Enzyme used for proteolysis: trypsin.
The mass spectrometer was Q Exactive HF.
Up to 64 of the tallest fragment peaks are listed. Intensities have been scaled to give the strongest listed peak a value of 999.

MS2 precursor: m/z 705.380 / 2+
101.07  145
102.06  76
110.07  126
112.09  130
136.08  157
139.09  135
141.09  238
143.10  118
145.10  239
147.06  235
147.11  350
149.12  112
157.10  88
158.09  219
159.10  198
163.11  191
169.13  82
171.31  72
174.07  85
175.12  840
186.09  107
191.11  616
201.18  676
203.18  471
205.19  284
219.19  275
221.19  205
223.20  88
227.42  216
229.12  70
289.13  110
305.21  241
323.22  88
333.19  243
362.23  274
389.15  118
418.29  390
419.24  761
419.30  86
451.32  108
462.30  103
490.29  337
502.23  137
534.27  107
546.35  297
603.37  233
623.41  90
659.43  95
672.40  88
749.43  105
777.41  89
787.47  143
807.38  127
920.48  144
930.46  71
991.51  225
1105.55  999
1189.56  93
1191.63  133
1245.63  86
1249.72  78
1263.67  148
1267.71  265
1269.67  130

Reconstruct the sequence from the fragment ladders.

Precursor: m/z 705.380; charge: 2+; neutral mass: 1408.745 Da.

Reading the y ions from the C-terminus, with water plus a proton (19.018) as the start:
y1 175.12: +156.10 = R
y3 419.24: +244.12 = a gap (could be F + P, or L/I + M, in either order)
y4 534.27: +115.03 = D
y6 807.38: +273.11 = a gap (could be C(+57.02) + L/I, or S + W, in either order)
y7 920.48: +113.10 = L/I
Remaining mass between the last y ion and MH+: 489.27 = a gap (could be A + N, or G + Q, after taking off the terminal +304.21, in either order)

From a start of one proton (1.007), the b ions read from the N-terminal end:
b1 362.23: +361.22 = G with the terminal +304.21
b2 490.29: +128.06 = Q
b3 603.37: +113.08 = L/I
b? 777.41: +174.04 = a stretch that the mass alone does not identify
b? 991.51: +214.10 = a gap (could be D + V, in either order)
End of the b ladder to MH+ - H2O: 400.23 = a stretch that the mass alone does not identify

Given the precursor mass, the b ion at 777.41 and the y ion at 534.27 break bonds that are 99.08 apart: V

Partial sequence: [+304.2054]-GQL[174.04 Da]VD[244.12 Da]R. Read L as L or I.

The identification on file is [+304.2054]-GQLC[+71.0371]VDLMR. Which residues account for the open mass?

The gap of 174.04 is C[+71.0371], calculated 174.046.
The gap of 244.12 is LM, calculated 244.125.
Its calculated mass is 1408.747 Da, and the precursor gives 1408.745.

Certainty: strong
Labelled peaks:
101.07 immonium Q
112.09 immonium R-NH3
158.09 y(1)-NH3
175.12 y(1)
289.13 y(2)-NH3
362.23 b(1)
389.15 C[+71.0371]VD internal
419.24 y(3)
462.30 a(2)
490.29 b(2)
502.23 LC[+71.0371]VD internal
534.27 y(4)
603.37 b(3)
749.43 a(4)
777.41 b(4)
807.38 y(6)
920.48 y(7)
991.51 b(6)